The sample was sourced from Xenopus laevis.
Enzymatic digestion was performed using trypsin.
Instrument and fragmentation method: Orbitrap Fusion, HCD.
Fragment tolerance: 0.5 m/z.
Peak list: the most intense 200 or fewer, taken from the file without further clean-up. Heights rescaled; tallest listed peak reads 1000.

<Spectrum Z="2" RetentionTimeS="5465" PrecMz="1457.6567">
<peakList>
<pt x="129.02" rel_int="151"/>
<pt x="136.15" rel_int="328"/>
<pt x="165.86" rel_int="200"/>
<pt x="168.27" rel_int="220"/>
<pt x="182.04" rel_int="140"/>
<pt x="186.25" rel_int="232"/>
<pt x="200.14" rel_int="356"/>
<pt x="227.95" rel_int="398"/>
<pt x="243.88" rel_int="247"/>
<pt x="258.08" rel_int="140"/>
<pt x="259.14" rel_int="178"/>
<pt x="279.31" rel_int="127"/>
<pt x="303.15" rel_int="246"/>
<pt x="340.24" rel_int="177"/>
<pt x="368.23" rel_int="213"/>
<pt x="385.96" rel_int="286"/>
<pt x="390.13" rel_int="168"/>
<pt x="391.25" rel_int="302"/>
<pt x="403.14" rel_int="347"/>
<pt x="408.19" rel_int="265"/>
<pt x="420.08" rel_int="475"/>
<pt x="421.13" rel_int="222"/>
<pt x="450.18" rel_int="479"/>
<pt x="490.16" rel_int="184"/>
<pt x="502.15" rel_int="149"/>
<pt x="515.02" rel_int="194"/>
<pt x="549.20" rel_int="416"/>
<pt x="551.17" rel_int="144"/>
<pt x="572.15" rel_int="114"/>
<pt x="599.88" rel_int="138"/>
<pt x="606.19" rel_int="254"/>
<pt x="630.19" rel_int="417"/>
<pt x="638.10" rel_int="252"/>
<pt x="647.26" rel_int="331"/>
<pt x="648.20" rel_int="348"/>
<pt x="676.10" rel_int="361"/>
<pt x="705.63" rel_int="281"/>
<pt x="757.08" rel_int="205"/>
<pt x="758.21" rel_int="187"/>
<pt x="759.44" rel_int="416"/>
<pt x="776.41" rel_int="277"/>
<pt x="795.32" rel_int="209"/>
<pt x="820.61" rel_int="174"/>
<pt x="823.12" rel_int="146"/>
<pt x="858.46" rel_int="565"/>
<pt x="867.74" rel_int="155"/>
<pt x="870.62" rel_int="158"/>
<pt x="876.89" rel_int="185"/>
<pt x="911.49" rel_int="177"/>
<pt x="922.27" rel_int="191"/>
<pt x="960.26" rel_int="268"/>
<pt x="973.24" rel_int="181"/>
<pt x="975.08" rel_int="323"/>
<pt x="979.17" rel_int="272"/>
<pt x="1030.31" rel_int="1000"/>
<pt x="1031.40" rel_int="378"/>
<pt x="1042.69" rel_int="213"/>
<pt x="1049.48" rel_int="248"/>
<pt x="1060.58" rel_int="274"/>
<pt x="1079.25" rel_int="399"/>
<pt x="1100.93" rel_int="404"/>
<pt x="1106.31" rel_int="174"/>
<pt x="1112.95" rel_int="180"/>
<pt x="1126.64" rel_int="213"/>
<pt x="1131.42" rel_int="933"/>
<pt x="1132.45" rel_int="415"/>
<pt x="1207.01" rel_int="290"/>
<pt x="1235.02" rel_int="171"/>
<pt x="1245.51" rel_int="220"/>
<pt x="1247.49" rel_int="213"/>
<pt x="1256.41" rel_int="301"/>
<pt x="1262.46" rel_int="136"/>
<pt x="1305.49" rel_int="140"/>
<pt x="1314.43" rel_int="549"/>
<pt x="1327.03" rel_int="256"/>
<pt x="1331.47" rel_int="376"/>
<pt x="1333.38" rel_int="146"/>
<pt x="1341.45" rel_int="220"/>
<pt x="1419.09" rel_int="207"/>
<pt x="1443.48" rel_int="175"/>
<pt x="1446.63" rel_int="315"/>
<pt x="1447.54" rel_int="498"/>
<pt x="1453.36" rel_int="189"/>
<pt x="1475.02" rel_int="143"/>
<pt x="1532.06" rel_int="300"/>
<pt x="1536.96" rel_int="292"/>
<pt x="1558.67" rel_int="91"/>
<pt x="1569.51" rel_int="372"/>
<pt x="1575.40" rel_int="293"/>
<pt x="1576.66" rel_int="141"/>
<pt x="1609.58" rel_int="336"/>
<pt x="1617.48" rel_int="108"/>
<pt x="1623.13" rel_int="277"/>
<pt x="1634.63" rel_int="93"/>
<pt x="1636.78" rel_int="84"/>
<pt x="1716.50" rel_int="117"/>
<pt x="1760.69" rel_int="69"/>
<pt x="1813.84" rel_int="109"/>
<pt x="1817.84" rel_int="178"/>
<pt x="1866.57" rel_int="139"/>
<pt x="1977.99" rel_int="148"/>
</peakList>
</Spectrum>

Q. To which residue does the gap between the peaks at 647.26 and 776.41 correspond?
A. The step is 129.15; glutamate (E) has residue mass 129.04 and matches it.

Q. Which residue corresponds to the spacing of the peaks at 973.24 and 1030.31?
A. Delta = 57.07; match: glycine (G) (residue mass 57.02).

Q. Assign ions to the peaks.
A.
y2 +QR	303.15
y3 +F	450.18
y6 +SGY	757.08
y7 +T	858.46
y8 +D	973.24
y9 +G	1030.31
y10 +T	1131.42
y12 +SI	1331.47
y13 +D	1446.63
y14 +E	1575.40
y16 +EL	1817.84
y22²⁺	1262.46
b2 +QV	227.95
b3 +Y	391.25
b5 +QQ	647.26
b6 +E	776.41
y14-NH3	1558.67
b4-NH3	502.15
b5-NH3	630.19
b7-NH3	922.27
a2	200.14
a7	911.49
Imm-Y	136.15
y9+i	1031.40
y10+i	1132.45

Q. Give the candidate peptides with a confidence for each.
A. QVYQQEYGTELEDSITGDTSGYFQR 99%

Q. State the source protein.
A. Annexin (LOC398472, Q7ZY99), residues 157 to 181; number of other genes with the same peptide: 2.

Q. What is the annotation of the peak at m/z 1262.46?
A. The peak at m/z 1262.46 is assigned to y22²⁺, which represents the last 22 residues (QQEYGTELEDSITGDTSGYFQR), charge 2+.

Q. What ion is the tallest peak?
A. The peak at m/z 1030.31 is the ion y9, which here means the last 9 residues (GDTSGYFQR), charge 1+.

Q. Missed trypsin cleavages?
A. None.